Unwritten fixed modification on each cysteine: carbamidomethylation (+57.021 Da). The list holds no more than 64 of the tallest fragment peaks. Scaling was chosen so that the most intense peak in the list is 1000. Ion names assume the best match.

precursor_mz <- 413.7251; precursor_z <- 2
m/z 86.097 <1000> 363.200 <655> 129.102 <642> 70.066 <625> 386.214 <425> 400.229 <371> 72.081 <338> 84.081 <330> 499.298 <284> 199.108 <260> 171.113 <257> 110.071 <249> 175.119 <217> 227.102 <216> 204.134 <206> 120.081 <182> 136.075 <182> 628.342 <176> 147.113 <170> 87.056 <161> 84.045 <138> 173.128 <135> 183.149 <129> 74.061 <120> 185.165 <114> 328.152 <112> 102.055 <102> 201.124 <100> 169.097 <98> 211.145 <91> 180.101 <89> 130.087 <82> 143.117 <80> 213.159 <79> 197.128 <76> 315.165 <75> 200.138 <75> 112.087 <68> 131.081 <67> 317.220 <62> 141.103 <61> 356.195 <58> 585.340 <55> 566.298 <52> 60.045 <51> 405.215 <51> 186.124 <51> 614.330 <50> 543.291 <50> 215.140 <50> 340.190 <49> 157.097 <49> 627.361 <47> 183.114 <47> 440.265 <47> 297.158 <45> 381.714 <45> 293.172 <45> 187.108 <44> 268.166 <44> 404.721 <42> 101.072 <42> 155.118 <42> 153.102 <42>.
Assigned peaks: 175.12 [y1 +R], 386.21 [y4 +GGP], 499.30 [y5 +I], 628.34 [y6 +E], 363.20 [y7^2 +P], 199.11 [b2 +TP], 328.15 [b3 +E], 74.06 [a1], 171.11 [a2], 404.72 [prec-H2O^2], 405.22 [prec-NH3^2], 227.10 [internal PE], 70.07 [immonium P], 84.05 [immonium E-H2O], 86.10 [immonium L/I], 102.06 [immonium E], 112.09 [immonium R-NH3]
Possible peptides: {"TPEIGGPR": "high"}
Modifications: none
Theoretical neutral mass: 825.4345 Da
Precursor error: +1.4 ppm
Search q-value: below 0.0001
Source protein: Fatty acid desaturase domain-containing protein (100114730, A0A7M7T994)
Location: 288-295
Taxon: Nasonia vitripennis
Precursor neutral mass: 825.436 Da
Residues the ladder does not order: G5-P7

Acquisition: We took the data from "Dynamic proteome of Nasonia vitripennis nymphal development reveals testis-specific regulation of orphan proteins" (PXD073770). The sample analysed here came from Nasonia vitripennis. Digestion enzyme: trypsin. What were the spectra measured on? Q Exactive HF.